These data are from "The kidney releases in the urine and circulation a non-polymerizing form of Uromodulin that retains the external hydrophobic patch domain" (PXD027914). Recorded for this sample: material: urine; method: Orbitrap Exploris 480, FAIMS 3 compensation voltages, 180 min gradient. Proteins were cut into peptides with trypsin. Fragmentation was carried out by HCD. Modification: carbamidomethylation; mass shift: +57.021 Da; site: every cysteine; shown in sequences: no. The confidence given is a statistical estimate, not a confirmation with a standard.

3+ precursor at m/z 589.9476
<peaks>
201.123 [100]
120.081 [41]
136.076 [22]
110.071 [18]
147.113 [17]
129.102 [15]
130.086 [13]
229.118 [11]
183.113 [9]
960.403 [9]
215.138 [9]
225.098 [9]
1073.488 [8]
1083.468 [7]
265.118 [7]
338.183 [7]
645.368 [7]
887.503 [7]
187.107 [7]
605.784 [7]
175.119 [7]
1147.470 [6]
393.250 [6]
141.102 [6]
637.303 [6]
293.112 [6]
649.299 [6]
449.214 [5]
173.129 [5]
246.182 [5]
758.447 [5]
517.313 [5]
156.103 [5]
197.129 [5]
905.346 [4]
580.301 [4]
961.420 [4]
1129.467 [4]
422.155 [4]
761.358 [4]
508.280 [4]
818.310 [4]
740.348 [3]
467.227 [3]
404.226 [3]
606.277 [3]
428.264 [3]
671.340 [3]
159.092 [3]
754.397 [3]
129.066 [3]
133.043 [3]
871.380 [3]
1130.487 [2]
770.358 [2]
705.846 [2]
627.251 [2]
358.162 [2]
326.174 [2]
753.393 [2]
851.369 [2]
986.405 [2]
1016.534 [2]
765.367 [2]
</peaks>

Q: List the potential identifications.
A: DLELSHLCEYDFVK
Probability: 99%
Not ruled out: none

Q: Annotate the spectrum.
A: y1 = 147.11; y2 = 246.18; y3 = 393.25; y3(2+) = 197.13; y4 = 508.28; y5 = 671.34; y7 = 960.40; y8 = 1073.49; y9(2+) = 605.78; y10(2+) = 649.30; y11(2+) = 705.85; y12(2+) = 770.36; b2 = 229.12; b3 = 358.16; y1-18 = 129.10; y1-17 = 130.09; y12-18(2+) = 761.36; a2 = 201.12; int SH = 225.10; int EY-28 = 265.12; int EY = 293.11; int LSH = 338.18; int ELSH = 467.23; immonium H = 110.07; immonium F = 120.08; immonium C(cam) = 133.04; immonium Y = 136.08

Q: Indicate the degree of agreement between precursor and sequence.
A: The theoretical m/z is 589.9468, which gives an error of +1.4 ppm.

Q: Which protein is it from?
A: Mannan-binding lectin serine protease 2 (MASP2, O00187), residues 65 to 78.